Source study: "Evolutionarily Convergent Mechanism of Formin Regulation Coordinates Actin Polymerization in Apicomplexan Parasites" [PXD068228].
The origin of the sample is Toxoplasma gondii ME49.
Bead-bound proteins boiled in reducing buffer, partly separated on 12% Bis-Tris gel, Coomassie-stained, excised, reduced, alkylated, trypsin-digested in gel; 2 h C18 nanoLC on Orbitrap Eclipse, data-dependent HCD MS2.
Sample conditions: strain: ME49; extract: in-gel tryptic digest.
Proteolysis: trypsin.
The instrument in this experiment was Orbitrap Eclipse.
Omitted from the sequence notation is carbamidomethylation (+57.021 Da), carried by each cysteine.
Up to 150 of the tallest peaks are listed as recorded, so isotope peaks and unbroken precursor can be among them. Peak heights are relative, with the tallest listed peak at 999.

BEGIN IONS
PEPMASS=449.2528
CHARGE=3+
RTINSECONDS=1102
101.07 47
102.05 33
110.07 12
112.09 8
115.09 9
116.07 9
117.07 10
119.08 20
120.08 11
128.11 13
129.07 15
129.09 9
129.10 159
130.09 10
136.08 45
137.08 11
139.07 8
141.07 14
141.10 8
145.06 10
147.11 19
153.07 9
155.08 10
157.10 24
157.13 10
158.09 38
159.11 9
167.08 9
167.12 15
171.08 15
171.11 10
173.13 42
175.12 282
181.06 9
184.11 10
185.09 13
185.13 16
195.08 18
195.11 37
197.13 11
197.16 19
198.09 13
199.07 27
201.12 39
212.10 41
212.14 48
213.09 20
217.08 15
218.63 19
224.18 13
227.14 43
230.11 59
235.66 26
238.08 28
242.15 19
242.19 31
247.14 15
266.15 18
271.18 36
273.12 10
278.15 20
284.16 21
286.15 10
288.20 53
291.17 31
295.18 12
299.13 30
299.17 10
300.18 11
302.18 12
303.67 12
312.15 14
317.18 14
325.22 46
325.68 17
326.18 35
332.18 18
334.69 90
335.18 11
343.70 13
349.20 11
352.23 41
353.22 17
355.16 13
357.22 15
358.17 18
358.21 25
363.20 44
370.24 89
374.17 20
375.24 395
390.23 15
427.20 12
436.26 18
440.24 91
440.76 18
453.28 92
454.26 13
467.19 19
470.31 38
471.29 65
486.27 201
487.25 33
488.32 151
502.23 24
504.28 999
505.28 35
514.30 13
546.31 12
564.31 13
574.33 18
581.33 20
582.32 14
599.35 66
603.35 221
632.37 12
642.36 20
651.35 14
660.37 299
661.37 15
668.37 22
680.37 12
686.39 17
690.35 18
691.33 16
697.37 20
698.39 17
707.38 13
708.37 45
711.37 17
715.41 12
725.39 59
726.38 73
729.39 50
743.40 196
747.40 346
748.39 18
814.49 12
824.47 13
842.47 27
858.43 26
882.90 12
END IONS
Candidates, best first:
1. KIQTQSGVESIR, 99%
Modified residues: none
Molecular formula: C56H100N18O20
Calculated monoisotopic mass: 1344.7361 Da
Error: +0.3 ppm
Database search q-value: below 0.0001
From protein: FUSE-binding protein 2 / KH-type splicing regulatory protein (FUBP2, A0A125YI48)
Residues: 777-788
Species: Toxoplasma gondii
Neutral mass: 1344.737 Da
Annotated peaks: y4 at 504.28; y3 at 375.24; y7 at 747.40; y6 at 660.37; y1 at 175.12; y5 at 603.35; y4-H2O at 486.27; b7 at 743.40; internal GV-CO at 129.10; b4-H2O at 453.28; b6-H2O++ at 334.69; b3 at 370.24; b7-NH3 at 726.38; b5 at 599.35; b4 at 471.29; b7-H2O at 725.39; internal QT at 230.11; y2 at 288.20; y7-H2O at 729.39; immonium Q at 101.07; b7-H2O++ at 363.20; b4-H2O++ at 227.14; internal SI-CO at 173.13; b3-H2O at 352.23; internal QT-H2O at 212.10; internal SI at 201.12; y1-NH3 at 158.09; y2-NH3 at 271.18; y9+++ at 326.18; y4 isotope at 505.28; immonium E at 102.05; y4-NH3 at 487.25; b2 at 242.19; b5-H2O++ at 291.17; b8 at 842.47; internal ES-H2O at 199.07; y8-NH3 at 858.43; y3-NH3 at 358.21; internal GV at 157.10; b6-H2O at 668.37; y6-H2O at 642.36; internal TQSG at 374.17; internal IQ at 242.15; b6 at 686.39; b3-NH3 at 353.22; internal ES at 217.08; y6 isotope at 661.37; y3-H2O at 357.22; b5-NH3 at 582.32; b4-NH3 at 454.26; b6++ at 343.70; b2-H2O at 224.18; b8-H2O at 824.47; y5++ at 302.18; a7 at 715.41; b5++ at 300.18; b6-NH3++ at 335.18; internal SG at 145.06; internal QSG at 273.12; internal SG-CO at 117.07; immonium R-NH3 at 112.09